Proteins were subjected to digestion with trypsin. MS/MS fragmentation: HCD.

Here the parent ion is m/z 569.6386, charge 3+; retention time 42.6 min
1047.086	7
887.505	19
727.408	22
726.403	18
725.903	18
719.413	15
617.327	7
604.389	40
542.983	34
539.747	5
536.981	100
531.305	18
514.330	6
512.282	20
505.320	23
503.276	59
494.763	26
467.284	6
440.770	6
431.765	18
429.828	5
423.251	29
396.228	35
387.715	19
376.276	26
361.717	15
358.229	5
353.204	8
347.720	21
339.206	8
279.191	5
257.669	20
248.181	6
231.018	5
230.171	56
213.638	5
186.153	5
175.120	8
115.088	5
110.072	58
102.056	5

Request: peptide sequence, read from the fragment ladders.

Neutral mass 1705.894 Da (precursor m/z 569.6386, 3+).

Take water plus a proton (19.018) as the start and read the y series from the C-terminus:
y1 376.276: +357.258 = K(+229.16)
y2 505.320: +129.044 = E
y3 604.389: +99.069 = V
y4 719.413: +115.024 = D
Taking the last y ion from MH+ leaves 987.49 = an unassigned stretch

b ladder from the N-terminus, baseline proton = 1.007:
b1 358.229: +357.222 = Q with the terminal +229.16
b2 514.330: +156.101 = R

Between the cleavages of b 514.330 and y 719.413, by the precursor mass: 474.17 = an unassigned stretch

These singly charged ions give only part of the sequence: [+229.1629]-QR{474.17}DVEK[+229.1629].

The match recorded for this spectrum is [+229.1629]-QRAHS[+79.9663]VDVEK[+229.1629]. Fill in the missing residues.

AHS[+79.9663]V weighs 474.163, for the gap of 474.17.
Peptide mass: 1705.892 Da (calculated).

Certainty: firm, 99%
Assigned peaks:
102.056,Imm-E
110.072,Imm-H
230.171,intact tag
257.669,b2^2
353.204,b4-NH3^2
358.229,b1
361.717,b4^2
376.276,y1
396.228,b5-H3PO4^2
503.276,b7-H3PO4^2
505.320,y2
514.330,b2
536.981,prec-H3PO4^3
604.389,y3
617.327,b9-H3PO4^2
719.413,y4
887.505,y6-H3PO4